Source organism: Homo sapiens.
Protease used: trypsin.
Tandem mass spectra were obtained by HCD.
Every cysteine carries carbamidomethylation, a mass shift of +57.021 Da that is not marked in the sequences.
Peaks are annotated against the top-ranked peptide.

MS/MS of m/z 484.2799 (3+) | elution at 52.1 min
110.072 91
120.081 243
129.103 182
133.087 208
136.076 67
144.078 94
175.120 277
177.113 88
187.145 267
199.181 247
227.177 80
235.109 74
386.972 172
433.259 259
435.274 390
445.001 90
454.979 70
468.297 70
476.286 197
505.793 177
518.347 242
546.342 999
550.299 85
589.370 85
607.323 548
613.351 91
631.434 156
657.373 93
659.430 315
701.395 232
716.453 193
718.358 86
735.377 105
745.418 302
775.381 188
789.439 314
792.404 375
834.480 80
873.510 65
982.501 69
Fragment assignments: 120.081 immonium F | 136.076 immonium Y | 175.120 y1 | 199.181 internal LL-CO | 227.177 internal LL | 433.259 b3 | 435.274 y3 | 518.347 a4 | 546.342 b4 | 550.299 y4 | 607.323 y5 | 631.434 a5 | 659.430 b5 | 716.453 b6 | 718.358 y6-NH3 | 735.377 y6 | 775.381 y7-NH3 | 792.404 y7
First choice: RYLLLGQGDFIR (99%)
Mods: none
Formula: C67H107N19O17
Precursor error: +5.9 ppm
Matched intensity: 61%
Protein match: Gamma-tubulin complex component 3 (TUBGCP3, Q96CW5)
Position in protein: 564-575
Order not shown by the fragments: R1-L3, F10-I11